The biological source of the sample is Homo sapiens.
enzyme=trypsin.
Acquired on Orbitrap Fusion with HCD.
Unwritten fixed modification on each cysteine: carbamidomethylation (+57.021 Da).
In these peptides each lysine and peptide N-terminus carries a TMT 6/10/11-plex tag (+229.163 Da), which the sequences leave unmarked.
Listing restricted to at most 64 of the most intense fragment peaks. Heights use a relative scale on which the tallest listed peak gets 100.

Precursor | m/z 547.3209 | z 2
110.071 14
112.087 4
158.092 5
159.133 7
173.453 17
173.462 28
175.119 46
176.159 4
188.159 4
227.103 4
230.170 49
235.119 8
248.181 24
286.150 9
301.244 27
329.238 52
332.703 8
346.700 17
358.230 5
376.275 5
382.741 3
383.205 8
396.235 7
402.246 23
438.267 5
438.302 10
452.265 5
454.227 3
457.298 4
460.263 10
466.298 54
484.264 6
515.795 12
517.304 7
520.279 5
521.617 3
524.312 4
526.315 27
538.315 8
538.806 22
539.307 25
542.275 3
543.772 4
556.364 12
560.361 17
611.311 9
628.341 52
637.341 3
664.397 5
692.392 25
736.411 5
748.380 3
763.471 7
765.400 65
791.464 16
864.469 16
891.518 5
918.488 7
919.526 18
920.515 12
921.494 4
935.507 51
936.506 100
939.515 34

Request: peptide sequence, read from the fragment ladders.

The precursor ion at m/z 547.3209 carries charge 2+, so its neutral mass is 1092.627 Da.

y series, C-terminal end first, starting from the mass of water plus a proton (19.018):
y1 175.119: +156.101 = R
y3 402.246: +227.127 = a mass that would fit A + R, or L/I + N, or Q + V
y5 628.341: +226.095 = a mass that would fit E + P
y6 765.400: +137.059 = H
Final y -> MH+: 328.23 = V with the terminal +229.16

The b-ion series, read from the N-terminus, with a start of 1.007 (one proton):
b1 329.238: +328.231 = V with the terminal +229.16
b2 466.298: +137.060 = H
b4 692.392: +226.094 = a mass that would fit E + P
b5 791.464: +99.072 = V
b6 919.526: +128.062 = Q
Subtract the last b ion from the whole peptide (MH+, less water): 156.10 = R

These singly charged ions give only part of the sequence: VH[226.094]VQR.

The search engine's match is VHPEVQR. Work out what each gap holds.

PE accounts for the 226.094 gap (calc. 226.095).
Peptide mass: 1092.624 Da (calculated).

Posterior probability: 90%
Fragment annotation:
110.071  imm(H)
112.087  imm(R-NH3)
158.092  y1-NH3
175.119  y1
227.103  internal PE
230.170  whole tag
235.119  internal HP
286.150  y2-NH3
301.244  a1
329.238  b1
346.700  b4(2+)
383.205  y6(2+)
396.235  b5(2+)
402.246  y3
438.302  a2
454.227  internal PEVQ
460.263  b6(2+)
466.298  b2
538.315  precursor-H2O(2+)
538.806  precursor-NH3(2+)
539.307  precursor-NH3(2+) iso1
611.311  y5-NH3
628.341  y5
664.397  a4
692.392  b4
748.380  y6-NH3
763.471  a5
765.400  y6
791.464  b5
919.526  b6